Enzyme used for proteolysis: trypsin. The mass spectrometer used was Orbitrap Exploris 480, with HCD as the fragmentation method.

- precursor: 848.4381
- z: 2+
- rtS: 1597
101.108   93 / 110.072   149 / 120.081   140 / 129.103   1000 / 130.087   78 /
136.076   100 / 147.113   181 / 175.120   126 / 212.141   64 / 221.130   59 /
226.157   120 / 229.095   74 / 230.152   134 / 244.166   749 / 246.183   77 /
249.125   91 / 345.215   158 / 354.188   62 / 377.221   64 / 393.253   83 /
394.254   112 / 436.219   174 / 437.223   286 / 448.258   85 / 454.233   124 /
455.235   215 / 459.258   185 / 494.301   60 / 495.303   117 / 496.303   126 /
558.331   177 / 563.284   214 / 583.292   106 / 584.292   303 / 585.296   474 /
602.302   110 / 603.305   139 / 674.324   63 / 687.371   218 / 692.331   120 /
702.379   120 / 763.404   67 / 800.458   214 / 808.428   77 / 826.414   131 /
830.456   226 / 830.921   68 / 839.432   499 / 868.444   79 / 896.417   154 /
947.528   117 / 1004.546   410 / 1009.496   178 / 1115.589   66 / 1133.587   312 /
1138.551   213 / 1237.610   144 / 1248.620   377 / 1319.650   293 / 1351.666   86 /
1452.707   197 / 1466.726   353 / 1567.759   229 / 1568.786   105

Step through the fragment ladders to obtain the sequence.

Precursor (2+) at m/z 848.4381: neutral mass 1694.862 Da.

y ions: C-terminus first, starting mass water plus a proton (19.018):
y1 147.113: +128.095 = K
y2 244.166: +97.053 = P
y3 345.215: +101.049 = T
y4 459.258: +114.043 = N
y5 558.331: +99.073 = V
y6 687.371: +129.040 = E
y7 800.458: +113.087 = L/I
y8 947.528: +147.070 = F
y9 1004.546: +57.018 = G
y10 1133.587: +129.041 = E
y11 1248.620: +115.033 = D
y12 1319.650: +71.030 = A
y13 1466.726: +147.076 = F
y14 1567.759: +101.033 = T
Beyond the last y ion, up to the whole peptide (MH+): 128.11 = K

b series | from N-terminus | start H+ (1.007):
b2 230.152: +229.145 = tentatively K + T, order unknown
b3 377.221: +147.069 = F
b4 448.258: +71.037 = A
b5 563.284: +115.026 = D
b6 692.331: +129.047 = E
b8 896.417: +204.086 = tentatively F + G, order unknown
b9 1009.496: +113.079 = L/I
b10 1138.551: +129.055 = E
b11 1237.610: +99.059 = V
b12 1351.666: +114.056 = N
b13 1452.707: +101.041 = T
The last b ion falls 225.15 short of MH+ minus water, which corresponds to tentatively K + P, order unknown

The spectrum matches KTFADEGFIEVNTPK, whose calculated mass is 1694.852 Da. Note that the steps do not separate L from I.

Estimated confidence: secure
Annotation: 101.108 [a1], 120.081 [F immonium], 129.103 [y1-H2O], 130.087 [y1-NH3], 147.113 [y1], 212.141 [b2-H2O], 221.130 [int TF-CO], 226.157 [y2-H2O], 230.152 [b2], 244.166 [y2], 249.125 [int TF], 345.215 [y3], 377.221 [b3], 448.258 [b4], 459.258 [y4], 558.331 [y5], 563.284 [b5], 674.324 [b6-H2O], 687.371 [y6], 692.331 [b6], 800.458 [y7], 839.432 [precursor-H2O++], 896.417 [b8], 947.528 [y8], 1004.546 [y9], 1009.496 [b9], 1115.589 [y10-H2O], 1133.587 [y10], 1138.551 [b10], 1237.610 [b11], 1248.620 [y11], 1319.650 [y12], 1351.666 [b12], 1452.707 [b13], 1466.726 [y13], 1567.759 [y14]